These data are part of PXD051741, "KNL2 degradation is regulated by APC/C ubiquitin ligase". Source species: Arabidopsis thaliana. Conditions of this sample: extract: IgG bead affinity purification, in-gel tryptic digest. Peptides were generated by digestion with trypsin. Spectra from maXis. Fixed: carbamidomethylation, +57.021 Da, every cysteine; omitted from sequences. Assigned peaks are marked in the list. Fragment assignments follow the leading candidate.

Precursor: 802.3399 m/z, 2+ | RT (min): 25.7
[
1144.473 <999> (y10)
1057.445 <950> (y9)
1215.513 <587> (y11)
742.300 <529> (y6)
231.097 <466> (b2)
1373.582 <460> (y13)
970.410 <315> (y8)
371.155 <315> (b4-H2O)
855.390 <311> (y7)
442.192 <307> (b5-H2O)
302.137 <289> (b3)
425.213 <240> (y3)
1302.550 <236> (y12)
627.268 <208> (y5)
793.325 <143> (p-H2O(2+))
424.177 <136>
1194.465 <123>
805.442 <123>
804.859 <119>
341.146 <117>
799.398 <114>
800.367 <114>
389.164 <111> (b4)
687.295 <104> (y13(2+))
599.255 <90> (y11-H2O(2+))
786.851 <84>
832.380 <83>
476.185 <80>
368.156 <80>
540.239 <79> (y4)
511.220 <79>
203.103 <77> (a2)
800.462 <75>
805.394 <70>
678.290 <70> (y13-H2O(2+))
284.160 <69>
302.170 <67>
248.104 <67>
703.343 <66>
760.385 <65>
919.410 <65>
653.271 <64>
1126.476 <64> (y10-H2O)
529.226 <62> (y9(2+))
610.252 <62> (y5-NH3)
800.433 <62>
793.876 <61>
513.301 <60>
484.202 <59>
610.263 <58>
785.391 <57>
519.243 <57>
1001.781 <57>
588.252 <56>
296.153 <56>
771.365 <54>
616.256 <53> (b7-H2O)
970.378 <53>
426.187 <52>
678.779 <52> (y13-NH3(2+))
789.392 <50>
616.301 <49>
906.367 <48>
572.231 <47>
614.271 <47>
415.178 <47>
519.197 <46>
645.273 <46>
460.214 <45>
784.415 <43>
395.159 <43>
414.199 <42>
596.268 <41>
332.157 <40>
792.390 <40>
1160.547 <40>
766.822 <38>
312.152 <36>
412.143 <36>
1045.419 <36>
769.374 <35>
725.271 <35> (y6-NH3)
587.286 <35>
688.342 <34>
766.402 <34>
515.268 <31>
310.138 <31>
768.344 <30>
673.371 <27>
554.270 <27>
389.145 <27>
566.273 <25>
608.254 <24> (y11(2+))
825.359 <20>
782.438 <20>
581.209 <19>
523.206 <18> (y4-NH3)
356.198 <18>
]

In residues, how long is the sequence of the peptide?
15 residues in total.

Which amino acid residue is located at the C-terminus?
R = arginine.

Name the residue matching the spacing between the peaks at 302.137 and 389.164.
That is a gap of 87.027, so it matches serine (S) (residue mass 87.032).

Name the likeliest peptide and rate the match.
#1 TEASASSDIDSDSYR: firm